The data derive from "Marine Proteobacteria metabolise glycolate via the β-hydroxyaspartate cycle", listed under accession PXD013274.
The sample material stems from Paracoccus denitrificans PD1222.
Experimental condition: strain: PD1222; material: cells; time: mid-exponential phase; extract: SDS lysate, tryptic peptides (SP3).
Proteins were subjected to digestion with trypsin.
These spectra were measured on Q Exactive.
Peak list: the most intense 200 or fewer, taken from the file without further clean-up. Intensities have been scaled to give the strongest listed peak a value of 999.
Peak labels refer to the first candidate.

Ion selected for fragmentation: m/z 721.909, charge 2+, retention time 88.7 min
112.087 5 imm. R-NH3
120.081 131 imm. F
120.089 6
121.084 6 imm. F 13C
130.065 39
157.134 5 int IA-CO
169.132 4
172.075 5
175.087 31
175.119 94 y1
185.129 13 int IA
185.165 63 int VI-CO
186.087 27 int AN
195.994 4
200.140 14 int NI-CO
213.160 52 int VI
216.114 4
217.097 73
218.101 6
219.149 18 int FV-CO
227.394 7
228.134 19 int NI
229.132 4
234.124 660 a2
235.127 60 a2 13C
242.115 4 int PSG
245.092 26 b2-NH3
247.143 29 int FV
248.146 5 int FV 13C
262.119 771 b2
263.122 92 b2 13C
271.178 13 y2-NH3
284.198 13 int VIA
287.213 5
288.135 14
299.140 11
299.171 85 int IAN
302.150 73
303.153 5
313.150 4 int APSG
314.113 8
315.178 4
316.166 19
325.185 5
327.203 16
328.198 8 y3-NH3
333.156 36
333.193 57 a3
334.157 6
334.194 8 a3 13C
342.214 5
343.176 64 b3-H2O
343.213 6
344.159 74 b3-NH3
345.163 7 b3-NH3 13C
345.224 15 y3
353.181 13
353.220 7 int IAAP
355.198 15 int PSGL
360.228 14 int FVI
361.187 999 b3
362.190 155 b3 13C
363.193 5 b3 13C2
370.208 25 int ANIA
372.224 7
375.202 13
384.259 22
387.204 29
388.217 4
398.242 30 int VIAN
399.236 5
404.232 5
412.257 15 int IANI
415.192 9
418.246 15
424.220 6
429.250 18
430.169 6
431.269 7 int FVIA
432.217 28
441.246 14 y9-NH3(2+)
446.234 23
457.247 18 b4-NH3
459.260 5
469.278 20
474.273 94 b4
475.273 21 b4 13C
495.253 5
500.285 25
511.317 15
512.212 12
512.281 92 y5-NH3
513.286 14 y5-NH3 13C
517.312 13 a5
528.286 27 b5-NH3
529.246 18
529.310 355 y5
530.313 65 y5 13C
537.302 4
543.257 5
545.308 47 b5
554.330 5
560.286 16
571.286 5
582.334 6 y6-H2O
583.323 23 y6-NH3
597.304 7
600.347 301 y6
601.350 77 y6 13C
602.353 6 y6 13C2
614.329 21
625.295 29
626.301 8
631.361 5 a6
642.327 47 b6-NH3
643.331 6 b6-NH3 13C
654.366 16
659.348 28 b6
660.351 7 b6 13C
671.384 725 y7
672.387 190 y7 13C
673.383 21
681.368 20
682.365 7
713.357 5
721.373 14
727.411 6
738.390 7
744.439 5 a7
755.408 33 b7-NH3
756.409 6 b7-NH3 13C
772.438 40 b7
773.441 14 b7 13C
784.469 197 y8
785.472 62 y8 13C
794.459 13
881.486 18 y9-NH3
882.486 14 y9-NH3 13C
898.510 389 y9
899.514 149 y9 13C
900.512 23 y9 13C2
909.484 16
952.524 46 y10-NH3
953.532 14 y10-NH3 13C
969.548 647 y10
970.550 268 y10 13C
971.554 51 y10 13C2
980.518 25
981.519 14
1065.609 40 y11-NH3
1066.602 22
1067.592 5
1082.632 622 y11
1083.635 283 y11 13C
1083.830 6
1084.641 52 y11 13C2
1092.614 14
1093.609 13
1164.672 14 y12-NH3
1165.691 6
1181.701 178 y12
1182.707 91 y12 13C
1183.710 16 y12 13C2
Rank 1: NFVIANIAAPSGLR
Confidence: confident, 99%
Modified residues: none; Explained intensity: 90%; Precursor neutral mass: 1441.803 Da; Residues whose order the peaks leave open: N1-F2, P10-S11, G12-L13